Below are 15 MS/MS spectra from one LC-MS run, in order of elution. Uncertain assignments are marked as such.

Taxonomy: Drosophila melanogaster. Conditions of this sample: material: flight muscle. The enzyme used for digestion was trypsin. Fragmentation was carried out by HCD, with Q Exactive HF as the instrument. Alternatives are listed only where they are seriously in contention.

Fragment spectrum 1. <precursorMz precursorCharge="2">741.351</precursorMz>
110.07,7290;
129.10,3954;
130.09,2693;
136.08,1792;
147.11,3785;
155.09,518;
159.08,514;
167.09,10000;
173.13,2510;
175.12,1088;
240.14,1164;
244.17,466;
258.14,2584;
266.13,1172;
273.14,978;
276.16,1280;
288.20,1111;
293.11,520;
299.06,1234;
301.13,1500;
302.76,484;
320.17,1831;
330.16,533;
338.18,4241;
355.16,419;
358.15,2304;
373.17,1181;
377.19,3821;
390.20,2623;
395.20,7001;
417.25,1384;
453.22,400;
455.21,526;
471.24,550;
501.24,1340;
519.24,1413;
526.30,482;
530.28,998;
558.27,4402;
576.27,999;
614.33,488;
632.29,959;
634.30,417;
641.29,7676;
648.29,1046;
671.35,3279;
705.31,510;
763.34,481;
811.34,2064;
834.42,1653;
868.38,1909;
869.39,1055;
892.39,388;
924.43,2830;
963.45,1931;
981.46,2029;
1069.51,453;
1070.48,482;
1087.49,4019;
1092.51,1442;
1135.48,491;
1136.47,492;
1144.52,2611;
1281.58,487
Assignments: no assignments
Ranking: unknown
Observed mass: 1480.687 Da

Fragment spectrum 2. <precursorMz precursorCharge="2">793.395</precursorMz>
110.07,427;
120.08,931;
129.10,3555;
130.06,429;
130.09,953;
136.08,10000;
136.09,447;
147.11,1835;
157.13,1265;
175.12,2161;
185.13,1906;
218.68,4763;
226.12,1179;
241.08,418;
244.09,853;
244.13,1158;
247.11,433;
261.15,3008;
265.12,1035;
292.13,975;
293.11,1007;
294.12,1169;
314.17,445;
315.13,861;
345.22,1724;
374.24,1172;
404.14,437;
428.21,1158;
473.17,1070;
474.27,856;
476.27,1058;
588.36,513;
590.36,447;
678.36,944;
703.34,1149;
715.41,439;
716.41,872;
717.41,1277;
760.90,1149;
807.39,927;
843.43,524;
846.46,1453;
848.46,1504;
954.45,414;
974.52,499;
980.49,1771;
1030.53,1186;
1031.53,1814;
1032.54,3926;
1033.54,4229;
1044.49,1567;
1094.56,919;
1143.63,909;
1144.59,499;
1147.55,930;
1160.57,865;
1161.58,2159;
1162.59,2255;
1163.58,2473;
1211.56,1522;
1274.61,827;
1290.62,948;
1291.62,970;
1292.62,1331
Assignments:
m/z 147.11: y(1)
m/z 261.15: y(2)
m/z 374.24: y(3)
m/z 1044.49: y(8)
m/z 185.13: b(2)
m/z 314.17: b(3)
m/z 428.21: b(4)
m/z 678.36: b(6)
m/z 807.39: b(7)
m/z 954.45: b(8)
m/z 1211.56: b(10)
m/z 129.10: y(1)-18
m/z 130.09: y(1)-17
m/z 244.13: y(2)-17
m/z 843.43: y(7)-64
m/z 980.49: y(8)-64
m/z 1147.55: b(10)-64
m/z 157.13: a(2)
m/z 760.90: precursor-64^2
m/z 315.13: internal AEN
m/z 110.07: immonium H
Ranking:
#1 LAENIHEM(+15.99)WALNK selected as M+1 99%
Modifications: oxidation on M8
Molecular formula: C70H109N19O21S
Calculated monoisotopic mass: 1583.7766 Da
Cleavages seen: 10 of 12
From protein: Ryanodine receptor (RyR, Q24498)
Observed mass: 1584.775 Da (M+1 peak)
Order taken from the database: L1-A2, W9-A10

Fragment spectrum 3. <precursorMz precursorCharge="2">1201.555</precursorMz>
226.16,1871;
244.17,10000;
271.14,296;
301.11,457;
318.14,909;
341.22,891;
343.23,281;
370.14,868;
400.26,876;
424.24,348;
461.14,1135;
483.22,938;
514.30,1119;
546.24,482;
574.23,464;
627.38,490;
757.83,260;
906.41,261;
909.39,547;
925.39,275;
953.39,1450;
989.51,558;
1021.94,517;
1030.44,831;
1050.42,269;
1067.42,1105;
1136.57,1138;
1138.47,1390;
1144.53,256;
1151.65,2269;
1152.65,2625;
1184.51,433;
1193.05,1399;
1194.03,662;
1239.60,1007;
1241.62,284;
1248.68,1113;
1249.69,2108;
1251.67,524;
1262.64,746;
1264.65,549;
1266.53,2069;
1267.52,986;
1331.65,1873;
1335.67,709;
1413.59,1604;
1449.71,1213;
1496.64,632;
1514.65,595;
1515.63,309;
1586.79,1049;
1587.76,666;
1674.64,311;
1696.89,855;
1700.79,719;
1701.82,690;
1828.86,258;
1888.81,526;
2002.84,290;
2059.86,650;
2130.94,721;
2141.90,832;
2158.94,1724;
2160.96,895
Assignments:
m/z 244.17: y(2)
m/z 343.23: y(3)
m/z 400.26: y(4)
m/z 514.30: y(5)
m/z 627.38: y(6)
m/z 989.51: y(9)
m/z 1136.57: y(10)
m/z 1264.65: y(11)
m/z 1335.67: y(12)
m/z 1449.71: y(13)
m/z 1586.79: y(14)
m/z 1700.79: y(15)
m/z 1828.86: y(16)
m/z 301.11: b(3)
m/z 461.14: b(4)
m/z 574.23: b(5)
m/z 953.39: b(8)
m/z 1067.42: b(9)
m/z 1138.47: b(10)
m/z 1266.53: b(11)
m/z 1413.59: b(12)
m/z 1514.65: b(13)
m/z 757.83: b(13)^2
m/z 1674.64: b(14)
m/z 1888.81: b(16)
m/z 2002.84: b(17)
m/z 2059.86: b(18)
m/z 1030.44: b(18)^2
m/z 2158.94: b(19)
m/z 226.16: y(2)-18
m/z 1050.42: b(9)-17
m/z 1496.64: b(13)-18
m/z 1021.94: b(18)-17^2
m/z 2141.90: b(19)-17
m/z 546.24: a(5)
m/z 925.39: a(8)
m/z 2130.94: a(19)
m/z 1193.05: precursor-17^2
m/z 271.14: internal NGV
Ranking:
#1 DANC(+57.02)IQNHNAQFTC(+57.02)TINGVPK 99%
Modifications: carbamidomethylation on C4 and carbamidomethylation on C14
Molecular formula: C99H156N32O34S2
Calculated monoisotopic mass: 2401.0903 Da
Cleavages seen: 17 of 20
From protein: Bent, isoform F (bt, D1YSG0)
Observed mass: 2401.095 Da
Order taken from the database: D1-N3, P20-K21

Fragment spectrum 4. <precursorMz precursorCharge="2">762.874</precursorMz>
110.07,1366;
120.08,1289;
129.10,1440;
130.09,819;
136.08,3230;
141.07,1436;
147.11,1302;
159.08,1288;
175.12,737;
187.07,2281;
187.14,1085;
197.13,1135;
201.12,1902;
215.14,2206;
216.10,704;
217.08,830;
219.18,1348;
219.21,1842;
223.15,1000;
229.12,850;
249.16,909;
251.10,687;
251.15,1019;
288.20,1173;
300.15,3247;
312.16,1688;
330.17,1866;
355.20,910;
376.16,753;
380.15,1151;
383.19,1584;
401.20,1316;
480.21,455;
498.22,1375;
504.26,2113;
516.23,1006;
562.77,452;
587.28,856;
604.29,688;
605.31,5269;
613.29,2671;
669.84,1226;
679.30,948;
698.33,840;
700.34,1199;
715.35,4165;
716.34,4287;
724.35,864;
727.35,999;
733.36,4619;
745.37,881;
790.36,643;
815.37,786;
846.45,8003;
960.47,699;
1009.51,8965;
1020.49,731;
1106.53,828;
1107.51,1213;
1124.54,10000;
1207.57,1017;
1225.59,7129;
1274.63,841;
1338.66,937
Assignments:
m/z 147.11: y(1)
m/z 504.26: y(3)
m/z 605.31: y(4)
m/z 733.36: y(5)
m/z 846.45: y(6)
m/z 1009.51: y(7)
m/z 1124.54: y(8)
m/z 562.77: y(8)^2
m/z 1225.59: y(9)
m/z 613.29: y(9)^2
m/z 1338.66: y(10)
m/z 669.84: y(10)^2
m/z 727.35: y(11)^2
m/z 187.07: b(2)
m/z 300.15: b(3)
m/z 401.20: b(4)
m/z 516.23: b(5)
m/z 679.30: b(6)
m/z 129.10: y(1)-18
m/z 130.09: y(1)-17
m/z 715.35: y(5)-18
m/z 716.34: y(5)-17
m/z 1106.53: y(8)-18
m/z 1107.51: y(8)-17
m/z 1207.57: y(9)-18
m/z 604.29: y(9)-18^2
m/z 383.19: b(4)-18
m/z 498.22: b(5)-18
m/z 159.08: a(2)
m/z 187.14: internal LT-28
m/z 197.13: internal LT-18
m/z 201.12: internal DL-28
m/z 215.14: internal LT
m/z 217.08: internal TD
m/z 229.12: internal DL
m/z 312.16: internal DLT-18
m/z 330.17: internal DLT
m/z 380.15: internal TDY
m/z 110.07: immonium H
m/z 136.08: immonium Y
Ranking:
#1 ADLTDYIQTH(+57.02)YK 75%
Observed mass: 1523.733 Da

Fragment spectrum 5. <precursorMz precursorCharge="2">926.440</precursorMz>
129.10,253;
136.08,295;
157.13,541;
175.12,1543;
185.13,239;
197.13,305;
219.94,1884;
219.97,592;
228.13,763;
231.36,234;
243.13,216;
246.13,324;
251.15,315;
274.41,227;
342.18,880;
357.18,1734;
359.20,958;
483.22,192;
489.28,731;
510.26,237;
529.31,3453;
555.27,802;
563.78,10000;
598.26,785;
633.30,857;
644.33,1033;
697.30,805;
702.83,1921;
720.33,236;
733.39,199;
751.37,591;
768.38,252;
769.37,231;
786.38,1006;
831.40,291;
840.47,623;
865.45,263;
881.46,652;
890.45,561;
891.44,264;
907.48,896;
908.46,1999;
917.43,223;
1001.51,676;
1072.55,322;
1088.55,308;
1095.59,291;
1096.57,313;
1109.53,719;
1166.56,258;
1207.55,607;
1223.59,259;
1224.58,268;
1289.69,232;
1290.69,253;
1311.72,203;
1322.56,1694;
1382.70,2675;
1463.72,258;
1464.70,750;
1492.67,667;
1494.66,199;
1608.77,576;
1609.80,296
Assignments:
m/z 175.12: y(1)
m/z 359.20: y(3)
m/z 529.31: y(5)
m/z 644.33: y(6)
m/z 563.78: y(10)^2
m/z 702.83: y(12)^2
m/z 185.13: b(2)
m/z 1207.55: b(10)
m/z 1322.56: b(11)
m/z 1492.67: b(13)
m/z 342.18: y(3)-17
m/z 1109.53: y(10)-17
m/z 555.27: y(10)-17^2
m/z 1223.59: y(11)-18
m/z 157.13: a(2)
m/z 917.43: precursor-17^2
m/z 598.26: internal PNRDD
m/z 136.08: immonium Y
m/z 1224.58: y(11)-18 iso1
Ranking:
#1 ALFDYDPNRDDGLPSR selected as M+1 90%
Modifications: none
Molecular formula: C80H119N23O28
Calculated monoisotopic mass: 1849.8595 Da
Cleavages seen: 7 of 15
Observed mass: 1850.865 Da (M+1 peak)
Order taken from the database: A1-L2, F3-D4, Y5-D6, P7-D10, G12-L13, P14-S15

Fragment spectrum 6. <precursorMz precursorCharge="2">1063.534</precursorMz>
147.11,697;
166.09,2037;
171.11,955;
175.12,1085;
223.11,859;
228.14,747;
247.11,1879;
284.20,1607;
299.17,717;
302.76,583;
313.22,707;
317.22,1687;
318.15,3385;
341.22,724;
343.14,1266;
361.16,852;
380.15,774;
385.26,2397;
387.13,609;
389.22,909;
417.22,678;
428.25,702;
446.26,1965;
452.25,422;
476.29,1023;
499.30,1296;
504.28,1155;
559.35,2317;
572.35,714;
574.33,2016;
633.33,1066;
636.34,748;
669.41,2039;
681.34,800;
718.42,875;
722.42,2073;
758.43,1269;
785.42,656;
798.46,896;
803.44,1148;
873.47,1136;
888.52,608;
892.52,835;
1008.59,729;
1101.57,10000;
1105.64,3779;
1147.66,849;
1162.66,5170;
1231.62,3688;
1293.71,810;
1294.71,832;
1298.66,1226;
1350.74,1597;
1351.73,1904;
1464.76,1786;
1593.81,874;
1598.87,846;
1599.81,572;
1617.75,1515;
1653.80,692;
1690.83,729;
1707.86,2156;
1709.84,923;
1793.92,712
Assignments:
m/z 175.12: y(1)
m/z 385.26: y(3)
m/z 499.30: y(4)
m/z 669.41: y(6)
m/z 798.46: y(7)
m/z 1008.59: y(9)
m/z 1105.64: y(10)
m/z 1162.66: y(11)
m/z 1293.71: y(12)
m/z 1350.74: y(13)
m/z 1464.76: y(14)
m/z 1593.81: y(15)
m/z 1707.86: y(16)
m/z 247.11: b(2)
m/z 318.15: b(3)
m/z 417.22: b(4)
m/z 1690.83: y(16)-17
m/z 389.22: a(4)
m/z 343.14: internal GMGP
m/z 1294.71: y(12) iso1
m/z 1351.73: y(13) iso1
Ranking:
#1 VM(+15.99)AVNENGMGPPLEGLNPIR selected as M+2 99%
Modifications: oxidation on M2
Molecular formula: C90H150N26O29S2
Calculated monoisotopic mass: 2123.0503 Da
Cleavages seen: 15 of 19
From protein: Bent, isoform F (bt, D1YSG0)
Observed mass: 2125.053 Da (M+2 peak)
Order taken from the database: V1-M2, P12-L13, G15-L16, P18-I19

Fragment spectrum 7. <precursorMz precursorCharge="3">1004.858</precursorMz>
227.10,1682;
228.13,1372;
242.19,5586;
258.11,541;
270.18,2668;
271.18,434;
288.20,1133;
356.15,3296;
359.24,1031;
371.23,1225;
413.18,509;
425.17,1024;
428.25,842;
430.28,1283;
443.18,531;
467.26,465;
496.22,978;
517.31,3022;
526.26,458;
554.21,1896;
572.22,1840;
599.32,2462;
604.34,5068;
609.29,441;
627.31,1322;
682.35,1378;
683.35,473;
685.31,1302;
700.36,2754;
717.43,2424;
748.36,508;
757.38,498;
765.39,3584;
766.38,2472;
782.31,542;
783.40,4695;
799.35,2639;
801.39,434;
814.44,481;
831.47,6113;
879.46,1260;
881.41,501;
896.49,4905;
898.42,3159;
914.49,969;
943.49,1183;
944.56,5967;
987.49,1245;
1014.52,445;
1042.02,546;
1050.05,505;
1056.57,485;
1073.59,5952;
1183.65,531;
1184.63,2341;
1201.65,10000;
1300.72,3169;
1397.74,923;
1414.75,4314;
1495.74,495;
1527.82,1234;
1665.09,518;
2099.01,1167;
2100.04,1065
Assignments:
m/z 288.20: y(2)
m/z 359.24: y(3)
m/z 430.28: y(4)
m/z 517.31: y(5)
m/z 604.34: y(6)
m/z 717.43: y(7)
m/z 831.47: y(8)
m/z 944.56: y(9)
m/z 1073.59: y(10)
m/z 1201.65: y(11)
m/z 1300.72: y(12)
m/z 1414.75: y(13)
m/z 1527.82: y(14)
m/z 1050.05: y(19)^2
m/z 270.18: b(2)
m/z 371.23: b(3)
m/z 599.32: b(5)
m/z 700.36: b(6)
m/z 914.49: b(8)
m/z 271.18: y(2)-17
m/z 814.44: y(8)-17
m/z 1056.57: y(10)-17
m/z 1183.65: y(11)-18
m/z 1184.63: y(11)-17
m/z 1397.74: y(13)-17
m/z 467.26: b(4)-18
m/z 682.35: b(6)-18
m/z 683.35: b(6)-17
m/z 783.40: b(7)-18
m/z 896.49: b(8)-18
m/z 242.19: a(2)
m/z 227.10: internal PE
m/z 228.13: internal LN
m/z 258.11: internal QE
m/z 356.15: internal PEE
m/z 428.25: internal LNLS
m/z 443.18: internal PEES
m/z 572.22: internal PEESE
m/z 685.31: internal PEESEL
Ranking:
#1 (+57.02)-VITNNTTLPEESELNVQELNLSSAALR 75%
Observed mass: 3011.552 Da

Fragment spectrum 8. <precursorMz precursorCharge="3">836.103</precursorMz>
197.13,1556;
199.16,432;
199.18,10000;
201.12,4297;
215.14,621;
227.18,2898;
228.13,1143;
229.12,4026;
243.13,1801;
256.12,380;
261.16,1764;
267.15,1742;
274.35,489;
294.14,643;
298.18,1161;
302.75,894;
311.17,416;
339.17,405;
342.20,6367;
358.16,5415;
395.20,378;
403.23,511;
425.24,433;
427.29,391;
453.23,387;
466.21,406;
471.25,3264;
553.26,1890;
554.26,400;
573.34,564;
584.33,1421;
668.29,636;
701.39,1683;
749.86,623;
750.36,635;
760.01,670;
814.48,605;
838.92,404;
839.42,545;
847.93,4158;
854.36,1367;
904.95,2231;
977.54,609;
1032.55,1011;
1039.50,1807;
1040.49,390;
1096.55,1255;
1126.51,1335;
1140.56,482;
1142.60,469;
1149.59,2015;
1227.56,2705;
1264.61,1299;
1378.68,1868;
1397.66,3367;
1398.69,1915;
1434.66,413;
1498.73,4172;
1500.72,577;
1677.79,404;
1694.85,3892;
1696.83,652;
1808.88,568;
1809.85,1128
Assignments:
m/z 261.16: y(2)
m/z 553.26: y(4)
m/z 668.29: y(5)
m/z 854.36: y(6)
m/z 750.36: y(12)^2
m/z 1809.85: y(15)
m/z 1140.56: y(19)^2
m/z 227.18: b(2)
m/z 342.20: b(3)
m/z 584.33: b(5)
m/z 1677.79: y(14)-18
m/z 839.42: y(14)-18^2
m/z 199.18: a(2)
m/z 298.18: internal PVT
m/z 311.17: internal NPV
m/z 358.16: internal DLE
m/z 471.25: internal IDLE
Ranking:
#1 IIDLEINPVTGLTSK(+58.01)WDYENK 35%
Observed mass: 2505.287 Da

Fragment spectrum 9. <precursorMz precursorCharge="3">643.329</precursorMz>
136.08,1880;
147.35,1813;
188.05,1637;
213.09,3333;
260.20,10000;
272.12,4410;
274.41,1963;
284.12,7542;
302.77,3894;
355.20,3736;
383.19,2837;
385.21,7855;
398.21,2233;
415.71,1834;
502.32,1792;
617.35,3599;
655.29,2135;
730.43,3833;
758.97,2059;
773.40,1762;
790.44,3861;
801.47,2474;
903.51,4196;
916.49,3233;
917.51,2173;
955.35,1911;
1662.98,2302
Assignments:
m/z 260.20: y(2)
m/z 617.35: y(5)
m/z 730.43: y(6)
m/z 801.47: y(7)
m/z 916.49: y(8)
m/z 655.29: b(6)
m/z 272.12: a(3)
Ranking:
#1 SPDQNIDQLDALLEDLK selected as M+1 90%
Modifications: none
Molecular formula: C82H135N21O32
Calculated monoisotopic mass: 1925.9582 Da
Cleavages seen: 6 of 16
Observed mass: 1926.965 Da (M+1 peak)
Order taken from the database: S1-I6, D7-L9, L13-D15, L16-K17

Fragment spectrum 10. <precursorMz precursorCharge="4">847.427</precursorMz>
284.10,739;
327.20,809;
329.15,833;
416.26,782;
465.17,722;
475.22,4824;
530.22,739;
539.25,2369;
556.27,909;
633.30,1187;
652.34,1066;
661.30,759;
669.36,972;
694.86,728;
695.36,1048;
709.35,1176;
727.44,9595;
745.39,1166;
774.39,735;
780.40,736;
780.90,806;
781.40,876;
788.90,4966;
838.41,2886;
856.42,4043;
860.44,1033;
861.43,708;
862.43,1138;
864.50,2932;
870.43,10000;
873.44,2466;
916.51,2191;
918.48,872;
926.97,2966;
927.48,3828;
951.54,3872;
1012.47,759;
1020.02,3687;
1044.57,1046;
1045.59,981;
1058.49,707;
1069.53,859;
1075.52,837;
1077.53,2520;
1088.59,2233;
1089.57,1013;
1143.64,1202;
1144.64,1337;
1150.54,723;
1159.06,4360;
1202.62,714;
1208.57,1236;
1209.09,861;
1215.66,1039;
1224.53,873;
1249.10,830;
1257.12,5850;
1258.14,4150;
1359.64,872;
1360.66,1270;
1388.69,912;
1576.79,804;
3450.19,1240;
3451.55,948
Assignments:
m/z 416.26: y(3)
m/z 727.44: y(6)
m/z 864.50: y(7)
m/z 951.54: y(8)
m/z 1088.59: y(9)
m/z 1202.62: y(10)
m/z 1388.69: y(11)
m/z 694.86: y(11)^2
m/z 745.39: y(12)^2
m/z 1576.79: y(13)
m/z 788.90: y(13)^2
m/z 870.43: y(14)^2
m/z 926.97: y(15)^2
m/z 1020.02: y(16)^2
m/z 1077.53: y(17)^2
m/z 1159.06: y(18)^2
m/z 1257.12: y(20)^2
m/z 838.41: y(20)^3
m/z 327.20: b(3)
m/z 556.27: b(5)
m/z 669.36: b(6)
m/z 873.44: b(8)
m/z 780.40: y(13)-17^2
m/z 861.43: y(14)-18^2
m/z 1150.54: y(18)-17^2
m/z 539.25: b(5)-17
m/z 652.34: b(6)-17
m/z 709.35: b(7)-17
m/z 856.42: b(8)-17
m/z 1209.09: b(20)-18^2
m/z 329.15: internal NVD
m/z 475.22: internal PVYD
m/z 661.30: internal PVYDW
m/z 774.39: internal PVYDWL
m/z 695.36: y(11)^2 iso1
m/z 780.90: y(13)-17^2 iso1
m/z 927.48: y(15)^2 iso1
Ranking:
#1 LNVDNLGFPVYDWLYSTWNHSHPTLLQR selected as M+1 99%
Modifications: none
Molecular formula: C158H225N41O43
Calculated monoisotopic mass: 3384.6680 Da
Cleavages seen: 18 of 27
From protein: CAAX prenyl protease (ste24a, Q7K172)
Observed mass: 3385.679 Da (M+1 peak)
Order taken from the database: L1-V3, D4-N5, G7-F8, P9-V10, P23-L25, L26-R28

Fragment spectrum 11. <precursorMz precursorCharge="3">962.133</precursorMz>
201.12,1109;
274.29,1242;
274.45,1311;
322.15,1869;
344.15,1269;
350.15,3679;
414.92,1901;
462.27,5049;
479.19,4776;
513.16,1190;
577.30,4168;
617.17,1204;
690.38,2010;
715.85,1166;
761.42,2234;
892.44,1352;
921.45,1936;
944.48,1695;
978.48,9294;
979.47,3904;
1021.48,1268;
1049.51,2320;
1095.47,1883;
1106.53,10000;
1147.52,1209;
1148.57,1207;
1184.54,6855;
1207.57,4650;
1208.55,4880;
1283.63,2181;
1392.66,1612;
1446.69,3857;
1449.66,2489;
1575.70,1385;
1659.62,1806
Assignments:
m/z 462.27: y(4)
m/z 577.30: y(5)
m/z 690.38: y(6)
m/z 761.42: y(7)
m/z 921.45: y(8)
m/z 978.48: y(9)
m/z 1049.51: y(10)
m/z 1106.53: y(11)
m/z 1207.57: y(12)
m/z 1392.66: y(15)
m/z 1449.66: y(16)
m/z 201.12: b(2)
m/z 1095.47: b(10)
m/z 1208.55: b(11)
Ranking:
#1 SLMSGEEFDVLIIGGGATGAGC(+57.02)ALDSVTR selected as M+1 99%
Modifications: carbamidomethylation on C22
Molecular formula: C121H199N33O44S2
Calculated monoisotopic mass: 2882.3790 Da
Cleavages seen: 14 of 28
From protein: Glycerol-3-phosphate dehydrogenase (Gpo1, Q7K569)
Observed mass: 2883.377 Da (M+1 peak)
Order taken from the database: S1-L2, M3-V10, G15-A17, S26-R29

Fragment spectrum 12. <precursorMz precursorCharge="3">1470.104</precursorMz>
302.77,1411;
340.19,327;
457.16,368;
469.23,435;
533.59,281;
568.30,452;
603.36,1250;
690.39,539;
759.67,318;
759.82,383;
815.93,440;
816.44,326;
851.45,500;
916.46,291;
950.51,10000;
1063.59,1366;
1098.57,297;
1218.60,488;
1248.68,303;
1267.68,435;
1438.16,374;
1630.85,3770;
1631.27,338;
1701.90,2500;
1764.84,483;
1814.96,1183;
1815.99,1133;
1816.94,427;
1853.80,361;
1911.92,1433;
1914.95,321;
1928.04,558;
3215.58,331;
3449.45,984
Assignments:
m/z 1630.85: y(13)
m/z 815.93: y(13)^2
m/z 1701.90: y(14)
m/z 851.45: y(14)^2
m/z 1814.96: y(15)
m/z 1928.04: y(16)
m/z 1218.60: b(11)
m/z 1764.84: b(16)
m/z 1911.92: b(17)
m/z 340.19: internal PLE
m/z 568.30: internal PLEEV
Ranking:
#1 EQPENLVTHAVSSMQIFPLEEVLIAPYLSNEWRPDLIK selected as M+2 60%
Observed mass: 4407.290 Da (M+2 peak)

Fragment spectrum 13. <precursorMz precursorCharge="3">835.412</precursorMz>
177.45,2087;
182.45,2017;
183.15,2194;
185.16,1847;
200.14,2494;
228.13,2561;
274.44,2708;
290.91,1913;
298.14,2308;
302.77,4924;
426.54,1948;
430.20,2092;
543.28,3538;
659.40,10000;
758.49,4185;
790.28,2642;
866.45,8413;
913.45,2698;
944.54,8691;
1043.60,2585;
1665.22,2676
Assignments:
m/z 659.40: y(7)
m/z 758.49: y(8)
m/z 944.54: y(10)
m/z 1043.60: y(11)
m/z 430.20: b(4)
m/z 543.28: b(5)
m/z 298.14: b(3)-18
m/z 200.14: internal IN-28
m/z 228.13: internal IN
Ranking:
#1 DSINIQPDEFADDVDAVASALGLK selected as M+1 90%
Modifications: none
Molecular formula: C108H171N27O41
Calculated monoisotopic mass: 2502.2126 Da
Cleavages seen: 6 of 23
From protein: Nuclear protein localization protein 4 homolog (Npl4, Q9VBP9)
Observed mass: 2503.214 Da (M+1 peak)
Order taken from the database: D1-N4, Q6-D13, D15-A16, A18-K24

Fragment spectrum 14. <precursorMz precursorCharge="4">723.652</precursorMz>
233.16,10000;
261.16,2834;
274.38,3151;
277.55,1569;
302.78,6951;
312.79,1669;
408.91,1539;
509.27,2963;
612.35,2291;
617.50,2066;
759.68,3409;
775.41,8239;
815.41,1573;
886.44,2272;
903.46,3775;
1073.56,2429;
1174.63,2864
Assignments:
m/z 612.35: y(6)
m/z 775.41: y(7)
m/z 903.46: y(8)
m/z 1073.56: y(10)
m/z 1174.63: y(11)
m/z 261.16: b(2)
m/z 886.44: y(8)-17
m/z 233.16: a(2)
Ranking:
#1 IFEGTNDILRLFIALTGIQYAGSHLK selected as M+1 55%
Observed mass: 2890.579 Da (M+1 peak)

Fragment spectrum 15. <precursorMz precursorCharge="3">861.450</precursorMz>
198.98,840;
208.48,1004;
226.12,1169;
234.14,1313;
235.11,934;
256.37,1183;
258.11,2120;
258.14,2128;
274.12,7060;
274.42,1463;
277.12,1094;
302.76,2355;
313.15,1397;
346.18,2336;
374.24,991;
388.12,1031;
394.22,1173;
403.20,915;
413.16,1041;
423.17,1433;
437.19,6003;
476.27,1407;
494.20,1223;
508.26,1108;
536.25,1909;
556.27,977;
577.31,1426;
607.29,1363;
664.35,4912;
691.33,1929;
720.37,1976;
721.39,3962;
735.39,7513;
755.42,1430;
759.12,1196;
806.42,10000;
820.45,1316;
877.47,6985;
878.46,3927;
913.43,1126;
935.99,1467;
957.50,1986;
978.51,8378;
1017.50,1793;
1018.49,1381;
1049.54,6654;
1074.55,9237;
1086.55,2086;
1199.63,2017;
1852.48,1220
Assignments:
m/z 374.24: y(3)
m/z 721.39: y(6)
m/z 820.45: y(7)
m/z 957.50: y(8)
m/z 1086.55: y(9)
m/z 1199.63: y(10)
m/z 935.99: y(16)^2
m/z 226.12: b(3)
m/z 313.15: b(4)
m/z 913.43: b(10)
m/z 258.14: y(2)-17
Ranking:
#1 APGSVEGIAMIENIIEHVAFEVQK selected as M+1 90%
Modifications: none
Molecular formula: C115H185N29O36S
Calculated monoisotopic mass: 2580.3258 Da
Cleavages seen: 10 of 23
Observed mass: 2581.328 Da (M+1 peak)
Order taken from the database: A1-G3, V5-I8, A9-M10, I11-I14, A19-E21, V22-K24